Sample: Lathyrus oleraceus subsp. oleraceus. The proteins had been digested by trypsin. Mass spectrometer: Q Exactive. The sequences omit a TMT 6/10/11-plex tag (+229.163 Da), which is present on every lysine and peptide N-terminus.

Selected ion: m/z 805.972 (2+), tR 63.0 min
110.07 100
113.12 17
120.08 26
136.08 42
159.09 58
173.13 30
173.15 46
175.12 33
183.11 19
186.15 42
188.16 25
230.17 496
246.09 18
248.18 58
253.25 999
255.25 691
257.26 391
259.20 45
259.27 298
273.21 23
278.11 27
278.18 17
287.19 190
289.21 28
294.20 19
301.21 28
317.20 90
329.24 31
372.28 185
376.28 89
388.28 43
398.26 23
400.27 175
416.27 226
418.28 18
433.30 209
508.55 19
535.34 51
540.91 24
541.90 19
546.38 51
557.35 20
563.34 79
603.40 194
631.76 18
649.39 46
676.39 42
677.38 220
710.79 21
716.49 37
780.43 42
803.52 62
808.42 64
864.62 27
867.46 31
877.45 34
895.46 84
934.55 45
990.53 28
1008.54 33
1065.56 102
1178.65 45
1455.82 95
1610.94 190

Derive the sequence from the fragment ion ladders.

Converting the precursor at m/z 805.972 (2+) to neutral mass gives 1609.929 Da.

y series | from C-terminus | start H2O + H+ (19.018):
y1 376.28: +357.26 = K(+229.16)
y2 433.30: +57.02 = G
y3 546.38: +113.08 = L/I
y4 603.40: +57.02 = G
y5 716.49: +113.09 = L/I
y6 803.52: +87.03 = S
y7 934.55: +131.03 = M
From the last y ion to the intact peptide (MH+): 676.39 = a gap of unknown composition

b series from the N-terminal end, starting value H+ (1.007):
b1 287.19: +286.18 = G with the terminal +229.16
b2 400.27: +113.08 = L/I
b3 563.34: +163.07 = Y
b4 677.38: +114.04 = N
b5 808.42: +131.04 = M
b6 895.46: +87.04 = S
b7 1008.54: +113.08 = L/I
b8 1065.56: +57.02 = G
b9 1178.65: +113.09 = L/I
Delta (MH+ - H2O - last b): 414.28 = possibly G + K(+229.16)

Peptide match GIYNMSLGIGK; calc. mass 1609.927 Da. Note that the steps do not separate L from I.

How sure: 99%
Marked peaks: 230.17 tag ion | 416.27 y2-NH3 | 677.38 b4 | 433.30 y2 | 603.40 y4 | 1610.94 prec | 287.19 b1 | 372.28 a2 | 400.27 b2 | 1065.56 b8 | 376.28 y1 | 895.46 b6 | 563.34 b3 | 808.42 b5 | 803.52 y6 | 535.34 a3 | 546.38 y3 | 649.39 a4 | 1178.65 b9 | 259.20 a1 | 934.55 y7 | 780.43 a5 | 136.08 imm. Y | 716.49 y5 | 877.45 b6-H2O | 1008.54 b7 | 867.46 a6 | 990.53 b7-H2O